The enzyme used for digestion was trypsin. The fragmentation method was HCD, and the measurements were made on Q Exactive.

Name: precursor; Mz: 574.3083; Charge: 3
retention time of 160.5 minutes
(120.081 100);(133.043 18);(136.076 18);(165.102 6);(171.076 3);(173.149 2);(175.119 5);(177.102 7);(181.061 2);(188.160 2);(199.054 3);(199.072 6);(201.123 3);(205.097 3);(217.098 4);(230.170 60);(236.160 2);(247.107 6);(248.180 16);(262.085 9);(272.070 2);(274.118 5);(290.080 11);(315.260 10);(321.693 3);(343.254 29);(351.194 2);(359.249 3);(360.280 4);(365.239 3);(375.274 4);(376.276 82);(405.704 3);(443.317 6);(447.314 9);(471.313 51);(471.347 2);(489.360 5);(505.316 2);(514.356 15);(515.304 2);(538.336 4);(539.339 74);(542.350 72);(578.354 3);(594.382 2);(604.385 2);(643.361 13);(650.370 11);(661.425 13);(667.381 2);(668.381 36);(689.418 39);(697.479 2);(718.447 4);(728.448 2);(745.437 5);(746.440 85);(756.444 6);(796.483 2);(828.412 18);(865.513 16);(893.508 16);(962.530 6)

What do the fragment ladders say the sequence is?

The neutral mass of the precursor (m/z 574.3083, 3+) is 1719.903 Da.

From a start of water plus a proton (19.018), the y ions read from the C-terminal end:
y1 376.276: +357.258 = K(+229.16)
y2 539.339: +163.063 = Y
y3 668.381: +129.042 = E
y4 828.412: +160.031 = C(+57.02)
Remaining mass between the last y ion and MH+: 892.50 = a stretch that the mass alone does not identify

b fragments, read from the N-terminus, starting with one proton (1.007):
b1 343.254: +342.247 = L/I with the terminal +229.16
b2 471.313: +128.059 = Q
b3 542.350: +71.037 = A
b4 689.418: +147.068 = F
b5 746.440: +57.022 = G
b6 893.508: +147.068 = F

[TMT6plex]-LQAFGFC[Carbamidomethyl]EYK[TMT6plex] matches; calculated mass 1719.906 Da. Note that the steps do not separate L from I.

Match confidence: secure
Labelled peaks:
F immonium	120.081
C(cam) immonium	133.043
Y immonium	136.076
internal FG-CO	177.102
internal FG	205.097
whole tag	230.170
internal C[Carbamidomethyl]E-CO	262.085
internal C[Carbamidomethyl]E-H2O	272.070
internal C[Carbamidomethyl]E	290.080
a1	315.260
b1	343.254
y1-NH3	359.249
y1	376.276
y4-H2O++	405.704
a2	443.317
b2	471.313
a3	514.356
y2	539.339
b3	542.350
y3-H2O	650.370
a4	661.425
y3	668.381
b4	689.418
a5	718.447
b5	746.440
y4	828.412
a6	865.513
b6	893.508